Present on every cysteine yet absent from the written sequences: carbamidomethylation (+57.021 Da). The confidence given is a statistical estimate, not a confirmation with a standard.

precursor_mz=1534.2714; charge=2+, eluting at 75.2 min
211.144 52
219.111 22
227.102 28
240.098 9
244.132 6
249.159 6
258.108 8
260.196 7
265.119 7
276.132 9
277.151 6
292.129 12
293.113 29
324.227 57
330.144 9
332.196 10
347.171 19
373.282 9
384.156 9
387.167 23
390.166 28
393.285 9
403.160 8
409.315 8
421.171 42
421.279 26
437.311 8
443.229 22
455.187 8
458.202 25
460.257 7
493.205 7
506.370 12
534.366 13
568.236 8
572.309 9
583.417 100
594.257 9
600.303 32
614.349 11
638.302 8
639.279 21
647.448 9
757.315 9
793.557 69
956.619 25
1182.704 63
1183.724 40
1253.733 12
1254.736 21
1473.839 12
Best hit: YEQFALYGYATTADGYAPEYPLPLIIK
P(correct): 0.90
Alternatives: none found
Formula: C148H211N29O42 | Precursor error: +0.5 ppm | Intensity explained: 76% | Bonds covered: 12 of 26 | Protein: Desmocollin-1 (DSC1, Q08554) | Protein positions: 205-231 | Measured neutral mass: 3066.528 Da
Peak assignments: 260.196 -> y2 +IK; 373.282 -> y3 +I; 583.417 -> y5 +PL; 793.557 -> y7 +PL; 956.619 -> y8 +Y; 1182.704 -> y10 +PE; 1253.733 -> y11 +A; 1473.839 -> y13 +GY; 293.113 -> b2 +YE; 421.171 -> b3 +Q; 568.236 -> b4 +F; 639.279 -> b5 +A; 403.160 -> b3-H2O; 265.119 -> a2; 211.144 -> int PL; 219.111 -> int FA; 227.102 -> int PE; 240.098 -> int EQ-H2O; 258.108 -> int EQ; 276.132 -> int QF; 292.129 -> int GYA; 324.227 -> int LPL; 332.196 -> int FAL; 347.171 -> int QFA; 384.156 -> int YGY; 390.166 -> int PEY; 421.279 -> int PLPL; 437.311 -> int LPLI; 460.257 -> int QFAL; 534.366 -> int PLPLI; 600.303 -> int PEYPL; 647.448 -> int PLPLII

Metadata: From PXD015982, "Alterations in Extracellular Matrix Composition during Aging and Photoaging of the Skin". Species sampled: Homo sapiens. Digestion of the proteins employed trypsin. Acquired on LTQ Orbitrap Velos.